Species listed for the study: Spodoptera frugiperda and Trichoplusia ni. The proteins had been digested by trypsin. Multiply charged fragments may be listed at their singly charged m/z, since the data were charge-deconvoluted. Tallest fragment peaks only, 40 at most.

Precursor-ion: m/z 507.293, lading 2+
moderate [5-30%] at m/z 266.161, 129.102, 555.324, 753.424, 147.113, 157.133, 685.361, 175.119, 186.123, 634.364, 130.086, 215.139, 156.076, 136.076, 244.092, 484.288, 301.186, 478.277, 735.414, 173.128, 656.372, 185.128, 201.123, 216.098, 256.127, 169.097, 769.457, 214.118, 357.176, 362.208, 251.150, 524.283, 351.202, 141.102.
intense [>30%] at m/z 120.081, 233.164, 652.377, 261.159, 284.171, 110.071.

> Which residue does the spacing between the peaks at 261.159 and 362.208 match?
Spacing 101.049 -> threonine (T), residue mass 101.048.

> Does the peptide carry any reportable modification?
No.

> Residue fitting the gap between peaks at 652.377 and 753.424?
That is a gap of 101.047, so it matches threonine (T) (residue mass 101.048).

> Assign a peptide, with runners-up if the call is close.
1) FLTPASIHK, probability 99%

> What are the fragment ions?
F immonium 120.081
a2 233.164
y6 652.377
b2 261.159
y2 284.171
H immonium 110.071
y2-H2O 266.161
y1-H2O 129.102
y5 555.324
y7 753.424
y1 147.113
y6-H2O 634.364
y1-NH3 130.086
internal LT 215.139
y4 484.288
y7-H2O 735.414
internal SI-CO 173.128
internal SI 201.123
internal PAS 256.127
internal PA 169.097
internal TPAS 357.176
b3 362.208
internal IH 251.150
internal PA-CO 141.102

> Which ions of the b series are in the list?
b2 and b3.